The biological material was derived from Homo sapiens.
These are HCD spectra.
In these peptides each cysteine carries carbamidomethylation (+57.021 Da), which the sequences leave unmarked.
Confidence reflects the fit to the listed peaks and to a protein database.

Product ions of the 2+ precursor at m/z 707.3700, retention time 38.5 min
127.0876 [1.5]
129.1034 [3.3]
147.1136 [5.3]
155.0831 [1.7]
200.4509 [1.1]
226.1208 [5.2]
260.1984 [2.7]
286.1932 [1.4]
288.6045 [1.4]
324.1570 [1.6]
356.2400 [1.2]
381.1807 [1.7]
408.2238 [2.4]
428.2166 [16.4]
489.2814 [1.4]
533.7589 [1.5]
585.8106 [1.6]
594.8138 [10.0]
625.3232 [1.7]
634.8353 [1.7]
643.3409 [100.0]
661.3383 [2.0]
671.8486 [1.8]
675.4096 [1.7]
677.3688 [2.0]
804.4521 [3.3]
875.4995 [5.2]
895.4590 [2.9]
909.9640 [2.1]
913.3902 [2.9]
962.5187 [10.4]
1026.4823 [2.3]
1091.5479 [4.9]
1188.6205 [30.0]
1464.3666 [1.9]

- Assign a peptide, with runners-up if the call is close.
  AGPPESAESTNILK (99%)

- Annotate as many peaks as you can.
  * 147.11 = y1 +K
* 260.20 = y2 +L
* 675.41 = y6
* 804.45 = y7 +E
* 875.50 = y8 +A
* 962.52 = y9 +S
* 1188.62 = y11 +PE
* 594.81 = y11++
* 643.34 = y12++ +P
* 671.85 = y13++ +G
* 226.12 = b3 +AGP
* 129.10 = y1-H2O
* 585.81 = y11-H2O++
* 634.84 = y12-NH3++
* 127.09 = internal GP-CO
* 155.08 = internal GP
* 324.16 = internal PPE
* 381.18 = internal GPPE

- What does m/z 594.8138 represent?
  The signal at m/z 594.8138 is annotated y11++: the last 11 residues (PESAESTNILK), charge 2+.

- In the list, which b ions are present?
  b3.

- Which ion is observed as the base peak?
  m/z 643.3409 = y12++; the last 12 residues (PPESAESTNILK), charge 2+.